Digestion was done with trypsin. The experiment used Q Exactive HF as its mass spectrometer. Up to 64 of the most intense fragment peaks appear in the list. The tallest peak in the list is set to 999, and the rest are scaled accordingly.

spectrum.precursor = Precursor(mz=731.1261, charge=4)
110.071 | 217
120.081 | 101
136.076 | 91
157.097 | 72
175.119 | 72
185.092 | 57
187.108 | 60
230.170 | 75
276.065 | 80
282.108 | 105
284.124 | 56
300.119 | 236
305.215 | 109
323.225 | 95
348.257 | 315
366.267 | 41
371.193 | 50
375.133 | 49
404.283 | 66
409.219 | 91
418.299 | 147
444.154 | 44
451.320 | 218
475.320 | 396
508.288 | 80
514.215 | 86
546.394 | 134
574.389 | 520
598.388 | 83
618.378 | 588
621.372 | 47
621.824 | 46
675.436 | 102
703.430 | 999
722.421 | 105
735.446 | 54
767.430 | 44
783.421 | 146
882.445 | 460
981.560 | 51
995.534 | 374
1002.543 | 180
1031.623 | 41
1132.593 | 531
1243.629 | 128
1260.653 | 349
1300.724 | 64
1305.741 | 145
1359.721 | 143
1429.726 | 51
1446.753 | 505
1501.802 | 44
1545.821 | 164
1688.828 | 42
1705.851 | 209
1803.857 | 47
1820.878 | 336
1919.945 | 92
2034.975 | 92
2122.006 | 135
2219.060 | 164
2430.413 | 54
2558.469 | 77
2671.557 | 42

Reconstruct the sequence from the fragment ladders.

The precursor ion (m/z 731.1261, charge 4+) has a neutral mass of 2920.475 Da.

Start at 19.018 (water plus a proton) and follow the y series from the C-terminus:
y1 175.119: +156.101 = R
y3 409.219: +234.100 = perhaps A + Y, or F + S, or H + P (order unknown)
y4 508.288: +99.069 = V
y5 621.372: +113.084 = L/I
y6 722.421: +101.049 = T
y7 882.445: +160.024 = C(+57.02)
y8 995.534: +113.089 = L/I
y9 1132.593: +137.059 = H
y10 1260.653: +128.060 = Q
y11 1359.721: +99.068 = V
y12 1446.753: +87.032 = S
y13 1545.821: +99.068 = V
y14 1705.851: +160.030 = C(+57.02)
y15 1820.878: +115.027 = D
y16 1919.945: +99.067 = V
y17 2034.975: +115.030 = D
y18 2122.006: +87.031 = S
y19 2219.060: +97.054 = P
Taking the last y ion from MH+ leaves 702.42 = a stretch of undetermined residues

b ions: N-terminus first, starting mass one proton (1.007):
b1 418.299: +417.292 = L/I with the terminal +304.21
b2 475.320: +57.021 = G
b3 574.389: +99.069 = V
b4 703.430: +129.041 = E
b? 1002.543: +299.113 = a stretch of undetermined residues

Together the steps give (+304.21)-LGVEPSDVDC(+57.02)VSVQHLC(+57.02)TLV<234.100>R, with each open stretch written as its mass. L is written for L/I.

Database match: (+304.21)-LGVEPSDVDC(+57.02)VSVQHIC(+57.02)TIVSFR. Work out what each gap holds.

SF accounts for the 234.100 gap (calc. 234.100).
The peptide's calculated mass is 2920.475 Da.

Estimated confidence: near certain, 99%
Fragment assignments: y1 at 175.119, y3 at 409.219, y4 at 508.288, y5 at 621.372, y6 at 722.421, y7 at 882.445, y8 at 995.534, y9 at 1132.593, y10 at 1260.653, y11 at 1359.721, y12 at 1446.753, y13 at 1545.821, y14 at 1705.851, y15 at 1820.878, y16 at 1919.945, y17 at 2034.975, y18 at 2122.006, y19 at 2219.060, b1 at 418.299, b2 at 475.320, b3 at 574.389, b4 at 703.430, b7 at 1002.543, y10-NH3 at 1243.629, y10-H2O²⁺ at 621.824, y12-NH3 at 1429.726, y14-NH3 at 1688.828, y15-NH3 at 1803.857, a3 at 546.394, a4 at 675.436, internal GV at 157.097, internal PS at 185.092, internal VS at 187.108, internal DC(+57.02) at 276.065, internal PSD-H2O at 282.108, internal PSD at 300.119, internal VDC(+57.02) at 375.133, internal PSDVD at 514.215, Imm-H at 110.071, Imm-F at 120.081, intact tag at 305.215